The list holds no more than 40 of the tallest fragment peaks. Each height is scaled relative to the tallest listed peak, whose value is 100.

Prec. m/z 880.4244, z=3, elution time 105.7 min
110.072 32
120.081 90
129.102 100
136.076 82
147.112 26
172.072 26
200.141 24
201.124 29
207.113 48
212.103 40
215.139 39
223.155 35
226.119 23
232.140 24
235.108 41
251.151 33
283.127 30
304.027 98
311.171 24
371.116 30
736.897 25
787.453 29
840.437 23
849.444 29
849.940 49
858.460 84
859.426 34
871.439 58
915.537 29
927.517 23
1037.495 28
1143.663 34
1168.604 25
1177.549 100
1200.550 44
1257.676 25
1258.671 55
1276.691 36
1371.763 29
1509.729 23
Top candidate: AKEILDSTPNVFM(+15.99)PSQFDNLDNK
Assignment confidence: weak, 60%
Neutral mass: 2638.251 Da
What each peak is:
* 1177.549 = y10
* 129.102 = y1-18
* 120.081 = immonium F
* 858.460 = b8
* 147.112 = y1
* 1168.604 = b11
* 311.171 = b3-18
* 200.141 = b2
* 840.437 = b8-18

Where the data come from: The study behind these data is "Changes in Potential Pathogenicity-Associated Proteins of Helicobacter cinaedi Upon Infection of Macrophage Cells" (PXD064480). Species sampled: Helicobacter cinaedi CCUG 18818 = ATCC BAA-847. Bacterial cells lysed in SDS/urea, reduced with DTT, alkylated with iodoacetamide, trypsin digested, StageTip desalted; nanoLC on 50 cm C18 column, Q Exactive HF-X DDA top-15 HCD; Mascot and X! Tandem search. Sample details: strain: ATCC BAA-847. Protein cleavage by trypsin.